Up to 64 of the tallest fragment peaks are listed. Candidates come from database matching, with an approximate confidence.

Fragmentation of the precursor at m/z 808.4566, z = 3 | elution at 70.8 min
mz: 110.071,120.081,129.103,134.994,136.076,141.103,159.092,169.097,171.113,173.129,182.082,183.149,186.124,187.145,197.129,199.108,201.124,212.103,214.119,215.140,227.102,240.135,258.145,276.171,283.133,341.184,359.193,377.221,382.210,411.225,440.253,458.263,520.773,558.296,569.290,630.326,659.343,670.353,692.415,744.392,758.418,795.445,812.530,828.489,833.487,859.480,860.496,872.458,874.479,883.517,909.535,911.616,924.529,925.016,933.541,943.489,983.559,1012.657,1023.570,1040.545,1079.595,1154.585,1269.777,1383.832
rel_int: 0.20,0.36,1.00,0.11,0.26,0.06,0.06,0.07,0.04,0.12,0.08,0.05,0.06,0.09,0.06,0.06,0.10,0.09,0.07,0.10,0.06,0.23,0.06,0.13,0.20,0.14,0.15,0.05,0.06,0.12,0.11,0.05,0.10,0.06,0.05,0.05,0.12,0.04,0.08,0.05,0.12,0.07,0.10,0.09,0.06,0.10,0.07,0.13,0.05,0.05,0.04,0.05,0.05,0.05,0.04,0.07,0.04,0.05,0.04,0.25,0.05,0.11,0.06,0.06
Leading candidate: GSLTVEKLKTLVNPANVTFKTY, almost certain, 99%
PTMs: none
Chemical formula: C111H183N27O33
Calculated mass: 2422.3472 Da
Mass error: +0.3 ppm
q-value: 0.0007
Protein: Acyl-protein thioesterase 1 (LYPLA1, O75608)
Location: 182-203
Taxon: Homo sapiens
Measured neutral mass: 2422.348 Da
Order not fixed by the main ion series: G1-L3, E6-L8, K9-V12
Peak assignments: 182.082 (y1), 283.133 (y2), 411.225 (y3), 558.296 (y4), 659.343 (y5), 758.418 (y6), 872.458 (y7), 943.489 (y8), 1040.545 (y9), 520.773 (y9^2+), 1154.585 (y10), 983.559 (y17^2+), 258.145 (b3), 359.193 (b4), 458.263 (b5), 828.489 (b8), 1269.777 (b12), 1383.832 (b13), 692.415 (b13^2+), 833.487 (b16^2+), 933.541 (b18^2+), 240.135 (b3-H2O), 341.184 (b4-H2O), 440.253 (b5-H2O), 569.290 (b6-H2O), 924.529 (b18-H2O^2+), 925.016 (b18-NH3^2+), 141.103 (internal PA-CO), 169.097 (internal PA), 173.129 (internal SL-CO), 186.124 (internal VN-CO), 187.145 (internal LT-CO), 197.129 (internal LT-H2O), 201.124 (internal SL), 212.103 (internal NP), 214.119 (internal VN), 215.140 (internal LT), 276.171 (internal FK), 377.221 (internal TFK), 382.210 (internal VNPA), 630.326 (internal PANVTF), 120.081 (Imm-F), 136.076 (Imm-Y)

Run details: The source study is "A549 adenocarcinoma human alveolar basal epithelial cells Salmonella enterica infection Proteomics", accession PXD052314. Species listed for the study: Escherichia coli and Homo sapiens. Recorded for this sample: strain: A549; material: cells. Was there a digestion step? No, the peptides were measured without protease treatment. The spectra come from Orbitrap Exploris 480, and fragmentation was by HCD.